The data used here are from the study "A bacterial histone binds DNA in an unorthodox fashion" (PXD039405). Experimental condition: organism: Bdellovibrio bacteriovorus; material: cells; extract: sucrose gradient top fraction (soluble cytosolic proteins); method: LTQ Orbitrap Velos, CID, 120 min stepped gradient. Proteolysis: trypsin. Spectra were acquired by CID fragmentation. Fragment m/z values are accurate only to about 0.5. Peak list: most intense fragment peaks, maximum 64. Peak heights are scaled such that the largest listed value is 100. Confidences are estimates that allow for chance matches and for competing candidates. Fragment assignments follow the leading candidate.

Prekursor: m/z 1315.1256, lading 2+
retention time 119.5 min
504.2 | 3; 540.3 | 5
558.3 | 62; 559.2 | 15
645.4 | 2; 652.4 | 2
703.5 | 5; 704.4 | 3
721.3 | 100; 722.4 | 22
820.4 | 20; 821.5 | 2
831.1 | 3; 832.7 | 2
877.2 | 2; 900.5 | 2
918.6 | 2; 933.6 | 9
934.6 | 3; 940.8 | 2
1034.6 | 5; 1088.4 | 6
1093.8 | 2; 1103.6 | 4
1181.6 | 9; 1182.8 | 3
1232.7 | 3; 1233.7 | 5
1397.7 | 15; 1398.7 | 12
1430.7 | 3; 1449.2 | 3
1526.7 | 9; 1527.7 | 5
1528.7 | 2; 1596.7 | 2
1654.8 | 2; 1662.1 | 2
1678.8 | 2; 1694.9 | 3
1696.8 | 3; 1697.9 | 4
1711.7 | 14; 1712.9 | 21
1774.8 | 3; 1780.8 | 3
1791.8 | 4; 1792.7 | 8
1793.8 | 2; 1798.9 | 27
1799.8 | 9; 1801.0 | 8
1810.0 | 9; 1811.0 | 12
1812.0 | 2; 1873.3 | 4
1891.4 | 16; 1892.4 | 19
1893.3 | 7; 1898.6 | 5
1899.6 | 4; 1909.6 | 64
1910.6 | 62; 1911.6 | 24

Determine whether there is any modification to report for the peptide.
Yes. Modification list: oxidation on M14.

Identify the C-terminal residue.
Lysine (K)

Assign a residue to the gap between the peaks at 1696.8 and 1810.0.
The gap is 113.2, which matches leucine or isoleucine (L/I), residue mass 113.1.

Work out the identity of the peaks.
721.3: y6
558.3: y5
1798.9: y16
722.4: y6 isotope
820.4: y7
1397.7: y12
559.2: y5 isotope
1711.7: y15
1398.7: y12 isotope
1811.0: b16 isotope
1526.7: y13
933.6: y8
1810.0: b16
1181.6: y10
1799.8: y16 isotope
1792.7: b16-NH3
1527.7: y13 isotope
1034.6: y9
540.3: y5-H2O
1791.8: b16-H2O
1697.9: b15 isotope
1103.6: b10
1232.7: b11
1696.8: b15
1430.7: b13-H2O
1780.8: y16-H2O
934.6: y8 isotope
1654.8: y14
900.5: b8-H2O
1793.8: b16-NH3 isotope
918.6: b8
821.5: y7 isotope
1678.8: b15-H2O

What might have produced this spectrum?
VQFLDEVSGQESEM[+15.9949]TLVYPQDAK (confidence 99%)

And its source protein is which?
Regulator of nucleoside diphosphate kinase (rnk, Q6MQZ8, Bdellovibrio bacteriovorus), residues 62 to 84.

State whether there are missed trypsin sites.
No, none.

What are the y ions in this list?
y5, y6, y7, y8, y9, y10, y12, y13, y14, y15 and y16.